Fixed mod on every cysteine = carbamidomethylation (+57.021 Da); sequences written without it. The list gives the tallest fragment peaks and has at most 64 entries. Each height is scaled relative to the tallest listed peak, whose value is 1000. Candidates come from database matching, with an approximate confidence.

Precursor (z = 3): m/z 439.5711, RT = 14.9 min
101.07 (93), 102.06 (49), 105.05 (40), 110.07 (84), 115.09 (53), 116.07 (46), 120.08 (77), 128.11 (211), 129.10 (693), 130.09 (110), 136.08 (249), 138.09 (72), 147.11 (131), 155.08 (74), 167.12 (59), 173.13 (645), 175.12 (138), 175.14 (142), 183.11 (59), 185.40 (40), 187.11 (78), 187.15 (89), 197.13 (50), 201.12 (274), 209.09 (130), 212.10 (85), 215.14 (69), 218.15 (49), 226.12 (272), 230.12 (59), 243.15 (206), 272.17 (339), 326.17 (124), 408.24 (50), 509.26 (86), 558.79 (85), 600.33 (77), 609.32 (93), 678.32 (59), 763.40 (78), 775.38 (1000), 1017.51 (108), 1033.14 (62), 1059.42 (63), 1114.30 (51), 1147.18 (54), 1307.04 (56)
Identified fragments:
mz,ion
175.12,y1 +R
272.17,y2 +P
678.32,y5 +NYE
775.38,y6 +P
1017.51,y8 +NK
509.26,y8++
558.79,y9++ +V
609.32,y10++ +T
201.12,b2 +VT
183.11,b2-H2O
173.13,a2
212.10,int(PN)
243.15,int(NK)
102.06,E immonium
136.08,Y immonium
First choice: VTVNKPNYEPR, high
Elemental formula: C58H93N17O18 | Share of listed intensity explained: 51% | Bond coverage: 7 of 10 | Peptide ends: one end was not made by the enzyme | Residues whose order the peaks leave open: N4-K5, N7-E9

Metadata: The proteins had been digested by trypsin. Instrument = Q Exactive HF; fragmentation = HCD.